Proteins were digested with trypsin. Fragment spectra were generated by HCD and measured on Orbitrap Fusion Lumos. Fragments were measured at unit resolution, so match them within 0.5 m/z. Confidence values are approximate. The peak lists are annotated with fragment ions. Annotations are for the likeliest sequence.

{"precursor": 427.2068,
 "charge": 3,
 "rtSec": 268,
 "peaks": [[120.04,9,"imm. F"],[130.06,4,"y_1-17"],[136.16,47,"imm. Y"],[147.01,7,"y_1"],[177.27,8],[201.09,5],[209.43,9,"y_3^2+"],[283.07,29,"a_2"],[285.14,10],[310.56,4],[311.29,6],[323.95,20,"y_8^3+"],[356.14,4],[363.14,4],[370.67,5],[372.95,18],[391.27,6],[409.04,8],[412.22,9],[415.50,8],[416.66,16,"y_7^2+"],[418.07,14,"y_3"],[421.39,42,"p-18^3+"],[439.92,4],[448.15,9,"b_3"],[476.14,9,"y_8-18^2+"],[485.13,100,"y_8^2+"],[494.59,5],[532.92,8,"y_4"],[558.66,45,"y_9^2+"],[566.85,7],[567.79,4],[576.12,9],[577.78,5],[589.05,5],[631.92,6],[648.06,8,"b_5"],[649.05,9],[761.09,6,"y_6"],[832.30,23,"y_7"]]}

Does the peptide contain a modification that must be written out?
The answer is no.

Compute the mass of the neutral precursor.
From (m/z − 1.00728) × 3 we get 1278.599 Da.

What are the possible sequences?
YFHAEVDRDK, 0.99

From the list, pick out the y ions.
y1, y3, y4, y6, y7, y8 and y9.